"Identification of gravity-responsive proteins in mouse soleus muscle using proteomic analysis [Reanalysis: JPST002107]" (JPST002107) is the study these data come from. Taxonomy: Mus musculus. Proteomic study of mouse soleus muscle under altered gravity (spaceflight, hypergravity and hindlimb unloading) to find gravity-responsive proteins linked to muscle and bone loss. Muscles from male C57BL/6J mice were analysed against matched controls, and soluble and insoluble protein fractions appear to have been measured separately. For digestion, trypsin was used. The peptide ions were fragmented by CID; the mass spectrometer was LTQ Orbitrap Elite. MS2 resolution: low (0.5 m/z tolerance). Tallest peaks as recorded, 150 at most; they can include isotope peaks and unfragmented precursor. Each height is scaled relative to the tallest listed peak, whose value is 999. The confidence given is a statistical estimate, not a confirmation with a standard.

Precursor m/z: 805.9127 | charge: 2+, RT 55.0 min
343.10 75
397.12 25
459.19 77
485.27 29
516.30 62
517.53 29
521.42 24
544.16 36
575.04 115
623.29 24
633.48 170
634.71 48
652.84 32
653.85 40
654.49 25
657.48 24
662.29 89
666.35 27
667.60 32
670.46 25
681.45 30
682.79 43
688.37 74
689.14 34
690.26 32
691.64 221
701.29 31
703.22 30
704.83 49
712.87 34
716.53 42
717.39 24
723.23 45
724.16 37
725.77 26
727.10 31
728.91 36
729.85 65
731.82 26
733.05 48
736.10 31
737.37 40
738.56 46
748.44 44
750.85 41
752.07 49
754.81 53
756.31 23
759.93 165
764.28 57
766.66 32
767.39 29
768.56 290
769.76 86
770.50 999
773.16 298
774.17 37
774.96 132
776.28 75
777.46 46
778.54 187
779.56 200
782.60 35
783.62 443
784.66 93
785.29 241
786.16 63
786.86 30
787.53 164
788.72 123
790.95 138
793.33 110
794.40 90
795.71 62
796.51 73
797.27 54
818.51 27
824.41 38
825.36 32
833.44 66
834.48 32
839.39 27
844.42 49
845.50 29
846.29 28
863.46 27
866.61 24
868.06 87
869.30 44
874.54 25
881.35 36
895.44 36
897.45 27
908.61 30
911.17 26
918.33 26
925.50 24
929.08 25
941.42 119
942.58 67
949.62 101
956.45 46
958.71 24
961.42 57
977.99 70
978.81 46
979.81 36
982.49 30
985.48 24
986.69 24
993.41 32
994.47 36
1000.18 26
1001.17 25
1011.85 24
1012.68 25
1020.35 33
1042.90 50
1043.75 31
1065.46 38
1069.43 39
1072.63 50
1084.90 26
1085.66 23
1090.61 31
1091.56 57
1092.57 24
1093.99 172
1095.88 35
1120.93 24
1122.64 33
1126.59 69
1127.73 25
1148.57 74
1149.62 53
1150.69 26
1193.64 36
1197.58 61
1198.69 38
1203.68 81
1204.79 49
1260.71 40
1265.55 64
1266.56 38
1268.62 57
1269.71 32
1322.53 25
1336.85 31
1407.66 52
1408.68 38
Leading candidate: NDIAAK(+57.02)YKELGFQG
Est. probability: 75%
Close rivals: none of these (25%)
Explained peaks:
343.10: b3
397.12: b4-NH3
485.27: b5
521.42: y5
670.46: b6
691.64: y12(2+)
768.56: b13(2+)
778.54: y7
833.44: b7
834.48: b7 isotope
941.42: y8
942.58: y8 isotope
1090.61: b9
1126.59: y9
1127.73: y9 isotope
1203.68: b10
1204.79: b10 isotope
1260.71: b11
1407.66: b12
1408.68: b12 isotope